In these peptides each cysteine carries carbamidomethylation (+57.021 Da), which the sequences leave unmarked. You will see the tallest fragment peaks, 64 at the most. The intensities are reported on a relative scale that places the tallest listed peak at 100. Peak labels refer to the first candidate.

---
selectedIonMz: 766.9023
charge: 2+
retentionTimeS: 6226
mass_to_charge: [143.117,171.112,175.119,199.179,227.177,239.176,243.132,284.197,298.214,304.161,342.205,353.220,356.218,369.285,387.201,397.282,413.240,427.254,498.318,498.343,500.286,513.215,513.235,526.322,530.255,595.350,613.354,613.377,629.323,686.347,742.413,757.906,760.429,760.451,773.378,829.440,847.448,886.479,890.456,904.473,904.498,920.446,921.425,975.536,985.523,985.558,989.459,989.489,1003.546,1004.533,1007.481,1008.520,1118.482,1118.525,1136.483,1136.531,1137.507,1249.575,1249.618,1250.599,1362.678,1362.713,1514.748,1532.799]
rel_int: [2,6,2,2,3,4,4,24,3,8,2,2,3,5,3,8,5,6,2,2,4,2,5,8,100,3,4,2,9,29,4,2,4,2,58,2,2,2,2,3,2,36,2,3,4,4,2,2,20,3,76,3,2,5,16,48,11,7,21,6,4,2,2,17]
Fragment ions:
  175.12 y1+
  304.16 y2+
  530.26 y4+
  629.32 y5+
  686.35 y6+
  773.38 y7+
  920.45 y8+
  1007.48 y9+
  1136.53 y10+
  1249.62 y11+
  1362.68 y12+
  171.11 b2+
  284.20 b3+
  397.28 b4+
  526.32 b5+
  613.35 b6+
  760.43 b7+
  847.45 b8+
  904.47 b9+
  1003.55 b10+
  513.24 y4-NH3+
  989.46 y9-H2O+
  1118.53 y10-H2O+
  595.35 b6-H2O+
  742.41 b7-H2O+
  829.44 b8-H2O+
  886.48 b9-H2O+
  985.52 b10-H2O+
  143.12 a2+
  369.29 a4+
  757.91 parent-H2O++
  1532.80 parent+
  199.18 int LL-CO
  227.18 int LL
  243.13 int LE
  298.21 int ALL
  356.22 int LLE
  427.25 int ALLE
Call: VALLESFSGVPEER
Certainty: 99%
Precursor mass error: +1.2 ppm
Intensity explained: 85%
Cleavages seen: 11 of 13
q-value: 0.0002
Protein match: Myoferlin (D915_000973, A0A4E0RXP6)
Taxon: Fasciola hepatica
Observed mass: 1531.790 Da
Residues whose order the peaks leave open: V1-A2, P11-E12

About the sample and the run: The biological material was derived from Fasciola hepatica. Conditions of this sample: material: extracellular vesicles from excretory-secretory products; time: adult stage, 5 h culture; extract: gravity flow dialysis isolation. The proteins were cleaved with trypsin.